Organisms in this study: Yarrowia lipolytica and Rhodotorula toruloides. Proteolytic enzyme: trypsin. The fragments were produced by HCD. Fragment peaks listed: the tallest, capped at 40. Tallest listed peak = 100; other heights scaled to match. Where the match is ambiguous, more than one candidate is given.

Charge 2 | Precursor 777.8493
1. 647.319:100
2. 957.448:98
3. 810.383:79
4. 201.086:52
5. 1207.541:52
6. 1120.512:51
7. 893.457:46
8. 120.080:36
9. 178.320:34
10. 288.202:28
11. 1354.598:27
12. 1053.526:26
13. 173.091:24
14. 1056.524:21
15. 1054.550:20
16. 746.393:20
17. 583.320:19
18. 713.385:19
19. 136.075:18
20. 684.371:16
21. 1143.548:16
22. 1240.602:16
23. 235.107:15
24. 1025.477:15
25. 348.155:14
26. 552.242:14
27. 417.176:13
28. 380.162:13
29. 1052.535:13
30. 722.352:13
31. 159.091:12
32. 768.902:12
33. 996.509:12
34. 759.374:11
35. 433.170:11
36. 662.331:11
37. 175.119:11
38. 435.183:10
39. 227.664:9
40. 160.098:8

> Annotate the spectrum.
175.119: y1 +R, 288.202: y2 +I, 647.319: y5 +PM(ox)D, 810.383: y6 +Y, 957.448: y7 +F, 1120.512: y8 +Y, 1207.541: y9 +S, 1354.598: y10 +F, 201.086: b2 +AE, 348.155: b3 +F, 435.183: b4 +S, 583.320: y5-CH4SO, 552.242: y8-NH3 2+, 1143.548: y9-CH4SO, 417.176: b4-H2O, 173.091: a2, 235.107: internal-FS, 120.080: imm. F, 136.075: imm. Y

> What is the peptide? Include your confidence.
AEFSYFYPM(ox)DIR - 0.99

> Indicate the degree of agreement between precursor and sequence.
m/z calculated: 777.8503. Resulting error: -1.3 ppm.

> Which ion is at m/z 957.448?
The signal at m/z 957.448 corresponds to y7, namely the last 7 residues (FYPMDIR), charge 1+.